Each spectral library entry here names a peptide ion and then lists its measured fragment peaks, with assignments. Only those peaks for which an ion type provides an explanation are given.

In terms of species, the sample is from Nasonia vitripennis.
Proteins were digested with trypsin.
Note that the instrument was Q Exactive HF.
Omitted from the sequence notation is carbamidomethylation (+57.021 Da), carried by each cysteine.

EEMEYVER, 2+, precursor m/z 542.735
84.0447 (34) = imm E-H2O
102.0549 (38) = a1
104.0529 (87) = imm M
136.0753 (84) = imm Y
175.1183 (87) = y1
231.0970 (37) = a2
241.0820 (20) = b2-H2O
259.0915 (27) = b2
304.1612 (34) = y2
372.1203 (24) = b3-H2O
403.2294 (39) = y3
566.2916 (100) = y4
677.3239 (18) = y5-H2O
695.3333 (61) = y5
826.3759 (47) = y6
Estimated confidence: 99%

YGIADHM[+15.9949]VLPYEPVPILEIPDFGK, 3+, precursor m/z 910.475
197.1279 (15) = internal-PV
199.1799 (17) = internal-IL-CO
204.1334 (6) = y2
211.1434 (30) = internal-LP
227.1015 (5) = internal-EP
227.1739 (15) = internal-IL
233.1276 (18) = internal-PY-CO
242.1481 (6) = internal-GIA
261.1220 (22) = internal-PY
324.2264 (7) = internal-PIL
351.2018 (15) = y3
356.2193 (5) = internal-ILE
390.1635 (41) = internal-PYE
453.2708 (19) = internal-PILE
487.2145 (22) = internal-PYEP
557.2676 (6) = b10²⁺
563.2811 (67) = y5
564.8176 (44) = y10²⁺
566.3500 (16) = internal-PILEI
586.2848 (5) = internal-PYEPV
676.3564 (18) = y6
804.3389 (5) = b7
805.4129 (22) = y7
903.4009 (26) = b8
918.4897 (51) = y8
952.4841 (23) = b9-CH4SO
988.4933 (13) = a9
998.4694 (6) = b9-H2O
1016.4824 (99) = b9
1031.5658 (6) = y9
1128.6259 (100) = y10
1276.6003 (6) = b11
1324.7306 (25) = y12
1341.6448 (13) = b12-CH4SO
1405.6442 (32) = b12
1601.7526 (16) = b14
Estimated confidence: 90%

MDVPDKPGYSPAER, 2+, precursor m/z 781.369
136.0752 (8) = imm Y
175.1186 (36) = y1
247.0745 (29) = b2
341.1810 (47) = internal-PDK
346.1418 (5) = b3
472.2514 (11) = y4
502.7590 (13) = y9²⁺
559.2791 (5) = y5
599.7897 (5) = y11-H2O²⁺
608.7994 (74) = y11²⁺
658.3355 (41) = y12²⁺
779.3693 (4) = y7
876.4186 (100) = y8
1004.5109 (11) = y9
1119.5299 (9) = y10
1216.5917 (30) = y11
Estimated confidence: 99%